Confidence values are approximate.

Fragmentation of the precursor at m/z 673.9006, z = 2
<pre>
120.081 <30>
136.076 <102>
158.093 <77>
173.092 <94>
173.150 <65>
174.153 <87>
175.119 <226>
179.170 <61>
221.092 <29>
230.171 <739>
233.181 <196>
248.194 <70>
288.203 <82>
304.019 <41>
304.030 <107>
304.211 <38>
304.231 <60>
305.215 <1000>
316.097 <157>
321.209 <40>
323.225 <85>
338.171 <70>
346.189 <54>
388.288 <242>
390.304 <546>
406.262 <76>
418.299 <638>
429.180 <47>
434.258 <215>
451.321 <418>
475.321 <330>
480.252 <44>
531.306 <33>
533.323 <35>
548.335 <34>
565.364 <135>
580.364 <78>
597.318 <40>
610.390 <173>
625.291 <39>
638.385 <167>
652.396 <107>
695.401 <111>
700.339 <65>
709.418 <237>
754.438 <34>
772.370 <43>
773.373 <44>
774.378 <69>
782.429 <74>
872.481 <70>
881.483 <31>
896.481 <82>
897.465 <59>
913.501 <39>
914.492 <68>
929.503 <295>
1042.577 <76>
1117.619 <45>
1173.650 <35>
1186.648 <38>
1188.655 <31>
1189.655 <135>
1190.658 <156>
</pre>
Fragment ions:
mz,ion
136.076,immonium Y
221.092,int GY
305.215,tag ion
390.304,a1
418.299,b1
451.321,y1
475.321,b2
548.335,y2-NH3
565.364,y2
610.390,a3
638.385,b3
652.396,y3
695.401,b4
709.418,y4
872.481,y5
896.481,b6
929.503,y6
Hits: {"[TMTpro]-IGYGSNK[TMTpro]": "99%"}
Molecular formula: C48[13C]14H101N11[15N]4O17
Calculated monoisotopic mass: 1345.7851 Da
Error: +1.2 ppm
Matched intensity: 51%
Bonds covered: 6 of 6
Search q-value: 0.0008
Order not fixed by the main ion series: none

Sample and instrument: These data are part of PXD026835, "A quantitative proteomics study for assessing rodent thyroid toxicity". In terms of species, the sample is from Rattus norvegicus. Experimental condition: strain: Wistar (RjHan:WI), male; material: liver; fraction: 1. The enzyme used for digestion was trypsin. For these measurements the instrument was Q Exactive HF and fragmentation was done by HCD.